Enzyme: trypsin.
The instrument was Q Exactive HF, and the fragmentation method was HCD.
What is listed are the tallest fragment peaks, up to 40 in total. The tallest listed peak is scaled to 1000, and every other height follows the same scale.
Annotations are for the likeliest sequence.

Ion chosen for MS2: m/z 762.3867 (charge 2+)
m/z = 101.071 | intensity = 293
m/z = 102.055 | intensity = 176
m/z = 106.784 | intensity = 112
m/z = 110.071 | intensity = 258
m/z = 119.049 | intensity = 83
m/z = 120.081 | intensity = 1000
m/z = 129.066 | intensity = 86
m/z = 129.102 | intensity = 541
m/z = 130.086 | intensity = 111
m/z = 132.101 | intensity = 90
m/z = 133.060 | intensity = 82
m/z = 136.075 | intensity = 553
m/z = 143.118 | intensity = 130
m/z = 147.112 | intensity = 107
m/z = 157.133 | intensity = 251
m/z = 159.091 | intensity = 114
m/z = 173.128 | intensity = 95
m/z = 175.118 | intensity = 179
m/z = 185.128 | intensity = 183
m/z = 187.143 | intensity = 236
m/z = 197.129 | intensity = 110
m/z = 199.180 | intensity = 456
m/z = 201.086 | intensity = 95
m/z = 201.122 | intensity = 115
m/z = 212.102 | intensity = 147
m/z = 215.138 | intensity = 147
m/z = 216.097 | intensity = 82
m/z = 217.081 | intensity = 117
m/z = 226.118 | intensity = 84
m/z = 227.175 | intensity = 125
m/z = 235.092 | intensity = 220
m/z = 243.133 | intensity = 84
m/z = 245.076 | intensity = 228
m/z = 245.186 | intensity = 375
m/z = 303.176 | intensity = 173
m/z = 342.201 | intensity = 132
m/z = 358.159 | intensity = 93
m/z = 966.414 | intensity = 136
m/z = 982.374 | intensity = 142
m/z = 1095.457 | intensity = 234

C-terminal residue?
Leucine or isoleucine (L/I).

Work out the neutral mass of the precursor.
The neutral mass is 1522.759 Da, from (m/z − 1.00728) × 2.

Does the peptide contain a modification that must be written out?
None to report.

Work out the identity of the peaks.
101.07: imm(Q)
102.06: imm(E)
132.10: y1
136.08: imm(Y)
199.18: a2
227.18: b2
245.19: y2
342.20: b3
358.16: DEL internal
966.41: b8
1095.46: b9

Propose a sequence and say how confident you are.
IIDYSQMDELALL (0.99)

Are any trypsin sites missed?
It has none.

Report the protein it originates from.
Protein RRP5 homolog (Pdcd11, Q6NS46), residues 421 to 433.

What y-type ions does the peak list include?
y1 and y2.